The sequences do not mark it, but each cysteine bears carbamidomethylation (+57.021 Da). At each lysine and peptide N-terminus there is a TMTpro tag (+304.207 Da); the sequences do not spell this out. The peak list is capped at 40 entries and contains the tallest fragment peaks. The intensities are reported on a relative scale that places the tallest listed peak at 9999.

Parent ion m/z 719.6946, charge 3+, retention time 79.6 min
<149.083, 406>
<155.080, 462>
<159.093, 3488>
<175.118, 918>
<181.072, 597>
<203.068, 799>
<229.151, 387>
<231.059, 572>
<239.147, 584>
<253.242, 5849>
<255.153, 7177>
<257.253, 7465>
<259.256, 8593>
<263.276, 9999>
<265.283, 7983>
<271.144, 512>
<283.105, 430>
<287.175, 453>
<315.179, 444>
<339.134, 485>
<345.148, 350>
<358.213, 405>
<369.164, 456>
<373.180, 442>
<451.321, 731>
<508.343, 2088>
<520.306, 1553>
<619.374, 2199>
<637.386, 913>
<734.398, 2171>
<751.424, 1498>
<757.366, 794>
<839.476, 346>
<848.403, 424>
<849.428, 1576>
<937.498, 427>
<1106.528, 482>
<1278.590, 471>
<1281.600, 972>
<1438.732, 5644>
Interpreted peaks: W immonium at 159.093 | y1 at 451.321 | y2 at 508.343 | b3 at 520.306 | b4 at 619.374 | y3 at 637.386 | b5 at 734.398 | y4 at 751.424 | b6 at 849.428 | y5 at 937.498 | b8 at 1106.528
Likeliest peptide: SAGVDDQENWNEGK
Confidence: 0.99
Modifications: only the fixed ones
Chemical formula: C79[13C]14H143N21[15N]4O33
Calculated monoisotopic mass: 2156.0631 Da
Error: -0.5 ppm
Intensity explained: 21%
Bond coverage: 10 of 13
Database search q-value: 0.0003
Residues whose order the peaks leave open: S1-G3, Q7-E8

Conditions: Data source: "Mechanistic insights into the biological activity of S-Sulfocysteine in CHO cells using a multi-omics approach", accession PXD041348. Sample origin: Cricetulus griseus. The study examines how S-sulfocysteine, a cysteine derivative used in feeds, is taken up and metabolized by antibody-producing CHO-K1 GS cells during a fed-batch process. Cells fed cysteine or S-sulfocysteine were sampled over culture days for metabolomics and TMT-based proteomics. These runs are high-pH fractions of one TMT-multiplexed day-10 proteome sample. The sample: run type: fraction series; strain: CHO-K1 GS; material: cells; extract: tryptic peptides, high pH reversed-phase fraction; fraction: fraction 1. Protease for the digest: trypsin. Instrument for these spectra: timsTOF Pro.